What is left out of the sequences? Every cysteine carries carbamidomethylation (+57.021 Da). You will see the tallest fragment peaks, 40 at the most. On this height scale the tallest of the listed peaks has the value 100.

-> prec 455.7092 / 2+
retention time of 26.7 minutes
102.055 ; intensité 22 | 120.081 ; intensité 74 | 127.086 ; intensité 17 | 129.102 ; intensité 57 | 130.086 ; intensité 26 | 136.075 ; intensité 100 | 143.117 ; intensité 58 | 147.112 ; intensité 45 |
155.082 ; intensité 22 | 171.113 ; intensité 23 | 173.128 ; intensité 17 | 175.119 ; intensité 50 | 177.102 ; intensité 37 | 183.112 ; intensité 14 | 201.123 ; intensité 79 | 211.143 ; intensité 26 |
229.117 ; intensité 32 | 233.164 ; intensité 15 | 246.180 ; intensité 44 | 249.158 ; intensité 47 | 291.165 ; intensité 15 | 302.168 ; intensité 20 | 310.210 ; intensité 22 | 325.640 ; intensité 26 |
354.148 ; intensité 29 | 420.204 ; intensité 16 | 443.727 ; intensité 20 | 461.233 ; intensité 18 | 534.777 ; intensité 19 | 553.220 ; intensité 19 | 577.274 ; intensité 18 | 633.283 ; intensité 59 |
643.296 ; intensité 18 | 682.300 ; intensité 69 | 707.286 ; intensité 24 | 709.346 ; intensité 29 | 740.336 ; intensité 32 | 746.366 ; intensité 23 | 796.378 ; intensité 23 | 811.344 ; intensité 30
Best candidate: VEFDESGK
P(correct): 0.99
Not ruled out: -
Monoisotopic mass: 909.4080 Da | Error: -4.5 ppm | Intensity explained: 37% | Cleavages seen: 6 of 7 | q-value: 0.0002 | Organism: Marchantia polymorpha | Observed mass: 909.404 Da | Order not shown by the fragments: F3-D4
Interpreted peaks: 102.055 E immonium, 120.081 F immonium, 129.102 y1-H2O, 130.086 y1-NH3, 147.112 y1, 201.123 a2, 229.117 b2, 291.165 y3, 420.204 y4, 682.300 y6, 707.286 b6, 811.344 y7

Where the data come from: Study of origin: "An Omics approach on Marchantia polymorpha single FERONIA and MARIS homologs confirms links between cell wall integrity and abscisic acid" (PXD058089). Sample origin: Marchantia polymorpha. The proteins underwent trypsin digestion. The measurements used Q Exactive Plus as the mass spectrometer and HCD for fragmentation.